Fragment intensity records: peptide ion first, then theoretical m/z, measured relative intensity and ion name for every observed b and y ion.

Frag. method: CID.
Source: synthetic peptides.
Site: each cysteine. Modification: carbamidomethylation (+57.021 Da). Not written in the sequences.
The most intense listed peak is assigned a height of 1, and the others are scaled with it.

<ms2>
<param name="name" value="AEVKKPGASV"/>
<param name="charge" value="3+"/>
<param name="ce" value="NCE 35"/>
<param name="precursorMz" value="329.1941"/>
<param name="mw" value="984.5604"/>
<mz_array>118.086 201.087 205.118 214.629 276.155 278.676 279.666 300.155 333.177 343.713 391.232 393.248 428.250 430.230 434.748 457.769 556.345 558.325 686.420 710.420 781.457</mz_array>
<intensity_array>0.04 0.36 0.01 0.01 0.01 0.01 0.01 0.04 0.01 0.03 0.01 1.00 0.01 0.01 0.53 0.17 0.01 0.01 0.01 0.01 0.01</intensity_array>
<ann>"y1" "b2" "y2" "b4^2+" "y3" "b5^2+" "y6^2+" "b3" "y4" "y7^2+" "b8^2+" "y8^2+" "b4" "y5" "b9^2+" "y9^2+" "b5" "y6" "y7" "b7" "b8"</ann>
</ms2>

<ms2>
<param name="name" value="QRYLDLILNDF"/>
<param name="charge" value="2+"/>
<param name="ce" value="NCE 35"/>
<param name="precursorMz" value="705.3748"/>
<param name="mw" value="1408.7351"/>
<mz_array>281.113 285.167 395.156 395.216 448.230 451.758 508.240 508.300 561.314 565.322 621.324 622.835 676.341 734.408 789.425 849.435 902.509 962.519 1015.594 1125.583 1129.636 1244.663</mz_array>
<intensity_array>0.09 0.03 0.15 0.15 0.02 0.07 0.60 0.60 0.12 0.12 0.17 0.51 0.13 0.05 0.27 0.04 1.00 0.01 0.45 0.03 0.10 0.02</intensity_array>
<ann>"y2" "b2" "y3" "b6^2+" "b3" "b7^2+" "y4" "b8^2+" "b4" "b9^2+" "y5" "b10^2+" "b5" "y6" "b6" "y7" "b7" "y8" "b8" "y9" "b9" "b10"</ann>
</ms2>

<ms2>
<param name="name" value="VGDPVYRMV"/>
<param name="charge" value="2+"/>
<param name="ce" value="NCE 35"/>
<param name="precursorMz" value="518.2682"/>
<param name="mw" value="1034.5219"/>
<mz_array>157.097 249.127 272.124 334.183 369.177 382.710 394.208 405.228 440.223 459.729 468.245 568.291 631.309 667.360 764.412 787.410 879.439 918.450 936.461</mz_array>
<intensity_array>0.03 0.03 0.36 0.01 0.04 1.00 0.01 0.17 0.46 0.37 0.17 0.29 0.14 0.09 0.93 0.08 0.13 0.05 0.09</intensity_array>
<ann>"b2" "y2" "b3" "y5^2+" "b4" "y6^2+" "b7^2+" "y3" "y7^2+" "b8^2+" "b5" "y4" "b6" "y5" "y6" "b7" "y7" "b8" "y8"</ann>
</ms2>

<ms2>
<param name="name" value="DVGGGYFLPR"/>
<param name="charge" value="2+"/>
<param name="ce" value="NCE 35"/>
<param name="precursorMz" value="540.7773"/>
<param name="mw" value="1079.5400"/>
<mz_array>175.119 215.103 272.124 272.172 329.146 348.197 376.708 385.256 386.167 405.219 433.730 483.264 532.324 549.230 695.388 696.299 752.409 809.383 809.430 866.452 906.436 965.520</mz_array>
<intensity_array>0.02 0.21 0.35 0.35 0.05 0.01 0.01 0.24 0.10 0.01 0.13 0.03 0.46 0.09 0.12 0.20 0.12 0.38 0.38 1.00 0.01 0.01</intensity_array>
<ann>"y1" "b2" "b3" "y2" "b4" "y5^2+" "y6^2+" "y3" "b5" "y7^2+" "y8^2+" "y9^2+" "y4" "b6" "y5" "b7" "y6" "b8" "y7" "y8" "b9" "y9"</ann>
</ms2>